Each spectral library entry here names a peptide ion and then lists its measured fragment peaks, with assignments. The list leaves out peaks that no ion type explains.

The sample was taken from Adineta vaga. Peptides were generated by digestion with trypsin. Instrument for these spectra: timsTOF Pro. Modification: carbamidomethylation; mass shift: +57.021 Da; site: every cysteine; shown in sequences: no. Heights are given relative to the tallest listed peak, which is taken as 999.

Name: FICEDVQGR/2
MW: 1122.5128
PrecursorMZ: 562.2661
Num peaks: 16
233.17 57 a2
261.16 12 b2
262.09 12 int(CE-CO)
290.08 13 int(CE)
343.17 13 y3-NH3
360.20 30 y3
405.11 41 int(CED)
421.19 21 b3
459.27 88 y4
504.18 17 int(CEDV)
574.30 166 y5
685.32 28 y6-H2O
703.34 269 y6
863.37 999 y7
976.45 77 y8
1123.52 14 precursor
How sure: 0.99